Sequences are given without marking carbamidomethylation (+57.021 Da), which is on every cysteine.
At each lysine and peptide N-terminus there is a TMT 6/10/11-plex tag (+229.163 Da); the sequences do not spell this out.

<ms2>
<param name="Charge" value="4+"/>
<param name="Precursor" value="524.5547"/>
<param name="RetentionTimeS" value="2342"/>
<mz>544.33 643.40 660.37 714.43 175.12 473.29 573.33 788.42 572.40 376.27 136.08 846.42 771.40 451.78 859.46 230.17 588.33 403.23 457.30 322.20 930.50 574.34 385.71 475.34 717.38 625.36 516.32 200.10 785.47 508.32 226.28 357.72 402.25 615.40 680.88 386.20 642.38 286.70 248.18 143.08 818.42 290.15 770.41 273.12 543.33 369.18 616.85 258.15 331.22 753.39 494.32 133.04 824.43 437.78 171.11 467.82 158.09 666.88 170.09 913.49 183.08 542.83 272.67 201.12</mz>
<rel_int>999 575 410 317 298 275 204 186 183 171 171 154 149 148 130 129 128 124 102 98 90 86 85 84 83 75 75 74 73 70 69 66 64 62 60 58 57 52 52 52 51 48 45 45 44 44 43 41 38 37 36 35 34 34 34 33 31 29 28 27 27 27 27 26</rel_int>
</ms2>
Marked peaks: {"376.27": "y1 +K", "475.34": "y2 +V", "572.40": "y3 +P", "286.70": "y3(2+)", "451.78": "b4(2+)", "508.32": "b5(2+) +L", "588.33": "b6(2+) +C", "616.85": "b7(2+) +G", "680.88": "b8(2+) +Q", "133.04": "imm. C(cam)", "136.08": "imm. Y", "230.17": "cleaved tag"}
Sequence: KSPMLCGQYPVK, 0.99
Mods: only the fixed ones
Elemental formula: C86[13C]12H162N19[15N]3O23S2
Calculated monoisotopic mass: 2094.1938 Da
Precursor error: -2.0 ppm
Share of listed intensity explained: 18%
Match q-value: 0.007
From protein: Nuclear factor of activated T-cells 5 (NFAT5, O94916)
Order not shown by the fragments: K1-M4

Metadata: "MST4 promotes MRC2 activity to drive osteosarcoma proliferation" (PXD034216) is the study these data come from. Taxonomy: Homo sapiens. Experimental condition: strain: SaOS-2; material: osteosarcoma cells; tmt mix: MST4 overexpression and empty vector control, three replicates each. Proteins were subjected to digestion with trypsin. Spectra were acquired by HCD fragmentation; the instrument was Orbitrap Fusion.